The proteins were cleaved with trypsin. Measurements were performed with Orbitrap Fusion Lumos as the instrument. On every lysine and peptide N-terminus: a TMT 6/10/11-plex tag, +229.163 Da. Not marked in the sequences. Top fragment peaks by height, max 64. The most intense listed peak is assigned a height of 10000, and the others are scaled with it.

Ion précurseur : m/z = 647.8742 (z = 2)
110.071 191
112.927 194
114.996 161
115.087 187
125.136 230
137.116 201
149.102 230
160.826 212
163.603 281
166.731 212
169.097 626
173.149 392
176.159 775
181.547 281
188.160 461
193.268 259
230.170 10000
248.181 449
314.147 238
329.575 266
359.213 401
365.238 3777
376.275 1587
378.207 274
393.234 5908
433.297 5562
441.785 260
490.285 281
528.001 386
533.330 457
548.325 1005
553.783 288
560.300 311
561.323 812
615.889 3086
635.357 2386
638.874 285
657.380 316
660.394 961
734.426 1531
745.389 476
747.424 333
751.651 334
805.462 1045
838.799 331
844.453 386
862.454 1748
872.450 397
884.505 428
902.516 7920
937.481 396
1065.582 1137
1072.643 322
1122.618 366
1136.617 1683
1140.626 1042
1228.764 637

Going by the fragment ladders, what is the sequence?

At charge 2+, a precursor m/z of 647.8742 gives a neutral mass of 1293.734 Da.

The y ladder begins at 19.018 (water plus a proton) and is read from the C-terminus:
y1 376.275: +357.257 = K(+229.16)
y2 433.297: +57.022 = G
y3 548.325: +115.028 = D
y4 635.357: +87.032 = S
y5 734.426: +99.069 = V
y6 805.462: +71.036 = A
y7 902.516: +97.054 = P
Last y ion to MH+: 392.23 = Y with the terminal +229.16

In the b series, reading runs from the N-terminus and begins at a proton (1.007):
b1 393.234: +392.227 = Y with the terminal +229.16
b2 490.285: +97.051 = P
b3 561.323: +71.038 = A
b4 660.394: +99.071 = V
b5 747.424: +87.030 = S
b6 862.454: +115.030 = D
Final b -> MH+ less water: 414.28 = a gap, perhaps G + K(+229.16)

The spectrum matches YPAVSDGK, whose calculated mass is 1293.733 Da.

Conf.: confident, 99%
Fragment ions:
  230.170 intact tag
  902.516 y7
  393.234 b1
  433.297 y2
  365.238 a1
  635.357 y4
  862.454 b6
  376.275 y1
  734.426 y5
  805.462 y6
  548.325 y3
  660.394 b4
  561.323 b3
  169.097 internal PA
  533.330 a3
  884.505 y7-H2O
  747.424 b5
  638.874 prec-H2O²⁺
  490.285 b2